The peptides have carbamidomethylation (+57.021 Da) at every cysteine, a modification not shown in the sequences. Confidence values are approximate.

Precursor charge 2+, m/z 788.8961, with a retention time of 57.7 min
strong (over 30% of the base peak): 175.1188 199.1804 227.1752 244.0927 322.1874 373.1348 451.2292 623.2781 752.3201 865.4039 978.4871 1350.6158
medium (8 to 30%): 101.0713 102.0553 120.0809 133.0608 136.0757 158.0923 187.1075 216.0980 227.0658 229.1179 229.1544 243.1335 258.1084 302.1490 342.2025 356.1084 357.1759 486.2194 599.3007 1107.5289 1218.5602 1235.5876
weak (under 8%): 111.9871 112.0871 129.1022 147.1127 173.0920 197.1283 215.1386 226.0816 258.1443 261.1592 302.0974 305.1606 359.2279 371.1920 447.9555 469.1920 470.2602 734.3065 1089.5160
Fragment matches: y1 +R = 175.1188, y2 +F = 322.1874, y3 +E = 451.2292, y5 +GD = 623.2781, y6 +E = 752.3201, y7 +I = 865.4039, y8 +L = 978.4871, y9 +E = 1107.5289, y10 +Q = 1235.5876, y11 +D = 1350.6158, b2 +LI = 227.1752, b3 +D = 342.2025, b4 +Q = 470.2602, b5 +E = 599.3007, y1-NH3 = 158.0923, y2-NH3 = 305.1606, y6-H2O = 734.3065, y9-H2O = 1089.5160, y10-NH3 = 1218.5602, a2 = 199.1804, int(EL-CO) = 215.1386, int(DQ-CO) = 216.0980, int(ID) = 229.1179, int(EL) = 243.1335, int(DQ) = 244.0927, int(QE) = 258.1084, int(EGD) = 302.0974, int(IDQ) = 357.1759, int(QEL) = 371.1920, int(DQE) = 373.1348, int(IDQE) = 486.2194, Q immonium = 101.0713, E immonium = 102.0553, R-NH3 immonium = 112.0871, F immonium = 120.0809
Ranking:
#1 LIDQELIEGDEFR, probability 0.99
Modifications: none
Monoisotopic mass: 1575.7781 Da
Precursor mass error: -0.3 ppm
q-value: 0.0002

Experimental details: The biological material was derived from Synechococcus elongatus PCC 7942 = FACHB-805. Sample conditions: strain: PCC 7942; material: isolated thylakoid membranes; genotype: wild type; medium: BG11; treatment: growth light (40 µmol photons m-2 s-1); time: 14 days. Digestion enzyme: trypsin. Instrument used: Q Exactive.